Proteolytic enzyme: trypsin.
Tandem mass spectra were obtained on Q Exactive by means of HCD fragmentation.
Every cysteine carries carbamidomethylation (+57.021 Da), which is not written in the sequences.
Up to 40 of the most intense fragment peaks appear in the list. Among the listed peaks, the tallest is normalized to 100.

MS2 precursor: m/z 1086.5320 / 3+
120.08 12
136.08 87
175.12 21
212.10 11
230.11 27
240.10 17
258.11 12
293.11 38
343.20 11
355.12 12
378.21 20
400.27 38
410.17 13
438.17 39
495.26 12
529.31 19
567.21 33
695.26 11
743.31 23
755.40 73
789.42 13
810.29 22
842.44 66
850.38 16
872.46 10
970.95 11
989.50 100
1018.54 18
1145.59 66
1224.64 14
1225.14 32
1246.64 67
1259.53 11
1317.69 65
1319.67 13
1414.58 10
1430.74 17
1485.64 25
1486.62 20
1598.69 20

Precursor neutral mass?
(m/z − 1.00728) × 3 = 3256.574 Da.

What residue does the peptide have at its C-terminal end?
R (arginine).

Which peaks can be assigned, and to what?
175.12 (y1) | 400.27 (y3) | 529.31 (y4) | 755.40 (y6) | 378.21 (y6(2+)) | 842.44 (y7) | 989.50 (y8) | 495.26 (y8(2+)) | 1145.59 (y10) | 1246.64 (y11) | 1317.69 (y12) | 1430.74 (y13) | 1224.64 (y22(2+)) | 438.17 (b3) | 567.21 (b4) | 695.26 (b5) | 810.29 (b6) | 1414.58 (b11) | 1485.64 (b12) | 743.31 (b12(2+)) | 1598.69 (b13) | 850.38 (b14(2+)) | 970.95 (b16(2+)) | 410.17 (a3) | 212.10 (int(TQ-H2O)) | 230.11 (int(TQ)) | 240.10 (int(EQ-H2O)) | 258.11 (int(EQ)) | 293.11 (int(YE)) | 343.20 (int(LTQ)) | 120.08 (imm F) | 136.08 (imm Y) | 1225.14 (y22(2+) isotope)

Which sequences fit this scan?
(-17.03)-QYYEQDPELHQALTQIATGVFSPEEPKR
ID confidence: 99%